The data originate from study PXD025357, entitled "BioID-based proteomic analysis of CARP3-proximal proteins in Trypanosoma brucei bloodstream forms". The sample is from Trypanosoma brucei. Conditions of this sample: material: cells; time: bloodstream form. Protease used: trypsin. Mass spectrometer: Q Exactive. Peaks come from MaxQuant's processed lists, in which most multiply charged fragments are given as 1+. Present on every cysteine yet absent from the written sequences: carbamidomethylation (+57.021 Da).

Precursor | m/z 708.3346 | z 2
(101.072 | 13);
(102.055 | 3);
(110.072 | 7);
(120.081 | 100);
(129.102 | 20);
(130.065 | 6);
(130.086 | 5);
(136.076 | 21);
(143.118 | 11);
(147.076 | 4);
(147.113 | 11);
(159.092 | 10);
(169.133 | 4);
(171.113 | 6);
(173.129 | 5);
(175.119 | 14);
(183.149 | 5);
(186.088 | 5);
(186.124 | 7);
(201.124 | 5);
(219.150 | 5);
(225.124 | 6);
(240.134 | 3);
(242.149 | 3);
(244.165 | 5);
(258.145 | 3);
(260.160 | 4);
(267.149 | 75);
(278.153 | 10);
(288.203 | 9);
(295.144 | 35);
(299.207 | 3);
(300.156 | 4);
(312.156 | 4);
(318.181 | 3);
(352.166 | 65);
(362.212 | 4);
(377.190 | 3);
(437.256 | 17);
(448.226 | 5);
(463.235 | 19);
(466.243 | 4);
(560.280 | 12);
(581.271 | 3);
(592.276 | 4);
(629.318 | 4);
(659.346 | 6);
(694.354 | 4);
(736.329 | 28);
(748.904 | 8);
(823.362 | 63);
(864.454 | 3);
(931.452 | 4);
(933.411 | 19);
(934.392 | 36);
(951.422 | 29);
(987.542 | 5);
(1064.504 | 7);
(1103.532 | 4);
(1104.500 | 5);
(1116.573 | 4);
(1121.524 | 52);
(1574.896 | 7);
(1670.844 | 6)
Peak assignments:
101.072: imm. Q
102.055: imm. E
120.081: imm. F
129.102: y1-H2O
130.086: y1-NH3
143.118: internal GL-CO
147.113: y1
171.113: internal GL
186.088: internal GQ
242.149: internal LQ
267.149: a2
278.153: y2
295.144: b2
318.181: internal FGL
352.166: b3
463.235: y4
592.276: y5
736.329: y7
823.362: y8
933.411: y9-H2O
934.392: y9-NH3
951.422: y9
1064.504: y10
1104.500: y11-NH3
1121.524: y11
First choice: FFGLQSGSEGQMK (prob. 99%)
PTMs: none; Formula: C62H94N16O20S; Mass error: -0.3 ppm; Share of listed intensity explained: 73%; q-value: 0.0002; Protein: Profilin (Q26734); Measured neutral mass: 1414.655 Da